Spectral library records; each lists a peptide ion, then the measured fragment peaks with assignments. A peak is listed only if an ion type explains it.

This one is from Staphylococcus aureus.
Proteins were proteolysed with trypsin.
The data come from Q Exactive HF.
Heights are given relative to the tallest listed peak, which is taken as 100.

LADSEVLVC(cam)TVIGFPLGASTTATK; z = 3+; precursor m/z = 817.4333
185.129 18 b2
216.098 11 internal-GAS
242.150 7 internal-LGA
248.161 7 y2
268.166 12 internal-PLG
298.140 7 internal-SEV-H2O
300.156 10 b3
314.099 8 internal-DSE-H2O
316.151 11 internal-SEV
319.198 7 y3
332.109 7 internal-DSE
339.203 15 internal-PLGA
343.143 14 internal-VC(cam)T-H2O
361.155 7 internal-VC(cam)T
420.245 11 y4
431.178 8 internal-DSEV
473.765 10 y10^2
516.231 11 b5
521.294 9 y5
597.287 14 b6-H2O
608.325 15 y6
615.299 22 b6
662.336 12 y7-NH3
679.363 11 y7
728.382 25 b7
736.383 52 y8
827.450 21 b8
831.460 14 y9-H2O
849.468 24 y9
928.513 11 y10-H2O
946.522 100 y10
1093.595 14 y11
1150.614 34 y12
1263.699 15 y13
Confidence: confident, 99%

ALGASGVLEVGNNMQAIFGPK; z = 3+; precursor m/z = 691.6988
147.113 54 y1
157.134 92 a2
185.129 52 b2
216.098 21 internal-GAS
226.155 23 y2-H2O
242.150 67 b3
244.129 15 internal-SGV
244.166 47 y2
271.140 23 internal-VGN
284.161 46 y3-NH3
286.140 15 internal-EVG
301.187 78 y3
313.187 19 b4
448.256 100 y4
561.340 24 y5
632.377 75 y6
743.409 37 y7-NH3
760.436 64 y7
891.477 41 y8
1005.519 21 y9
1119.562 17 y10
1159.557 24 y11-NH3
1176.583 25 y11
Confidence: confident, 99%

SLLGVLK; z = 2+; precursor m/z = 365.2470
60.045 3 a1
72.081 12 V immonium
84.081 5 K-NH3 immonium
86.097 47 L/I immonium
101.108 1 K immonium
129.102 13 y1-H2O
130.086 4 y1-NH3
147.113 13 y1
157.097 1 internal-GV
171.113 2 internal-LG
173.129 100 a2
201.123 12 b2
242.186 2 y2-H2O
260.197 9 y2
270.181 8 internal-LGV
359.265 1 y3
416.287 5 y4
529.371 5 y5
Confidence: confident, 99%

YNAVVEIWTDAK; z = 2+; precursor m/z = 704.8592
102.055 2 E immonium
129.102 12 y1-H2O
130.086 5 y1-NH3
136.076 100 Y immonium
143.118 6 internal-AV-CO
147.113 10 y1
158.092 5 internal-NA-CO
159.092 16 W immonium
171.113 6 internal-AV
171.149 4 internal-VV-CO
186.087 7 internal-NA
199.144 4 internal-VV
200.139 3 y2-H2O
201.124 6 y2-NH3
215.139 8 internal-EI-CO
217.082 3 internal-TD
218.150 22 y2
229.118 20 internal-VE
243.134 7 internal-EI
250.118 9 a2
261.087 18 b2-NH3
270.181 4 internal-AVV
272.176 2 internal-IW-CO
278.114 84 b2
285.156 7 internal-NAV
288.119 2 internal-TDA
288.134 3 internal-WT
300.171 5 internal-IW
315.166 2 y3-H2O
328.187 8 internal-VVE
331.140 3 b3-H2O
332.124 5 b3-NH3
333.177 13 y3
342.202 8 internal-VEI
349.151 47 b3
385.152 4 internal-WTD-H2O
399.224 8 internal-AVVE
403.161 8 internal-WTD
411.202 2 internal-EIW-H2O
416.214 3 y4-H2O
420.224 3 a4
429.212 2 internal-EIW
431.193 2 b4-NH3
434.225 23 y4
441.272 2 internal-VVEI
448.220 3 b4
474.198 3 internal-WTDA
516.246 3 internal-IWTD
528.284 3 internal-VEIW
602.291 3 y5-H2O
620.304 26 y5
733.388 11 y6
844.421 3 y7-H2O
862.431 10 y7
961.499 17 y8
1060.568 6 y9
1131.601 4 y10
Confidence: confident, 99%